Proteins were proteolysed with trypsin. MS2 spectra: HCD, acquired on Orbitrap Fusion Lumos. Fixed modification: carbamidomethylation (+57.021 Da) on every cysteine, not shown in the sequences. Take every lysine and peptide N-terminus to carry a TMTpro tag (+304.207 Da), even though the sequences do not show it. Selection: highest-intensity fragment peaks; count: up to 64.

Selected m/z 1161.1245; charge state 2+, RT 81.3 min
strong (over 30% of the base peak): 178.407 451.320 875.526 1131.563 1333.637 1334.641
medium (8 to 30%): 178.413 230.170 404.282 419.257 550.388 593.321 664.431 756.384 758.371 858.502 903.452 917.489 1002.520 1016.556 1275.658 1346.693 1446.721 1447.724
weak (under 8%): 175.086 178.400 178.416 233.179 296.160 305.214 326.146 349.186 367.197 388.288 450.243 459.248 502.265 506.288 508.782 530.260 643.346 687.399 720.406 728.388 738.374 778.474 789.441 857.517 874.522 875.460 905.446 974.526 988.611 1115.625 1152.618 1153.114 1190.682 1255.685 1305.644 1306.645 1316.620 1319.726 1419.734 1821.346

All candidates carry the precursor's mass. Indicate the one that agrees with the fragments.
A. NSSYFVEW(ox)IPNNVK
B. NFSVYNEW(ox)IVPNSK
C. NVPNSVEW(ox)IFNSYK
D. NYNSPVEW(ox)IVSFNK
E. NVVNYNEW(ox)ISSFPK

(A)
In terms of matched b and y ions, the counts are 17 for A, 2 for B, 2 for C, 2 for D and 2 for E.

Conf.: 0.90
Fragment assignments: y1+ (451.320) | y2+ (550.388) | y3+ (664.431) | y4+ (778.474) | y5+ (875.526) | y6+ (988.611) | y7+ (1190.682) | y8+ (1319.726) | b1+ (419.257) | b2+ (506.288) | b3+ (593.321) | b4+ (756.384) | b5+ (903.452) | b6+ (1002.520) | b7+ (1131.563) | b8+ (1333.637) | b9+ (1446.721) | y5-NH3+ (858.502) | b4-H2O+ (738.374) | b8-NH3+ (1316.620) | a4+ (728.388) | a5+ (875.460) | a6+ (974.526) | a8+ (1305.644) | p-NH3++ (1152.618) | internal-PNN (326.146) | tag ion (305.214) | p-NH3++ isotope (1153.114) | a8+ isotope (1306.645) | b8+ isotope (1334.641) | b9+ isotope (1447.724)